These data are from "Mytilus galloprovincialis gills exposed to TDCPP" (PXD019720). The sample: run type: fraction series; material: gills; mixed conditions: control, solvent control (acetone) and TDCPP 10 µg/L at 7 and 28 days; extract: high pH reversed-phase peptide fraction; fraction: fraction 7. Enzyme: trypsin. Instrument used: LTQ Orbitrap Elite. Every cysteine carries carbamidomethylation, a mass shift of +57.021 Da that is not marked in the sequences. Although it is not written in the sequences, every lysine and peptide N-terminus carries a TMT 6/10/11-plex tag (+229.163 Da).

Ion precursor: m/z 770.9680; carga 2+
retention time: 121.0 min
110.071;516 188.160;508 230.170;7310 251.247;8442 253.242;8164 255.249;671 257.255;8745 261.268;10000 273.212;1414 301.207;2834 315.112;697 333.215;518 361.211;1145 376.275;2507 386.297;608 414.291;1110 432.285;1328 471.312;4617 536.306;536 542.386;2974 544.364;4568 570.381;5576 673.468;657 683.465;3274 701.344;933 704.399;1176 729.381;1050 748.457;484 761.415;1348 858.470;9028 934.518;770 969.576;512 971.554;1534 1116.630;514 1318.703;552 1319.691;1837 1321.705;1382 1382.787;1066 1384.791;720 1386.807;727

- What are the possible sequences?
  ALGVLPGCPAK
Posterior probability: 0.99

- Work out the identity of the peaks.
  * 376.28 = y1
* 544.36 = y3
* 704.40 = y4
* 761.42 = y5
* 858.47 = y6
* 971.55 = y7
* 301.21 = b1
* 414.29 = b2
* 471.31 = b3
* 570.38 = b4
* 683.47 = b5
* 273.21 = a1
* 386.30 = a2
* 542.39 = a4
* 315.11 = int PGC
* 230.17 = intact tag

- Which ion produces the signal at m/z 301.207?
  Ion b1 is the peak at m/z 301.207: the first residue (A), charge 1+.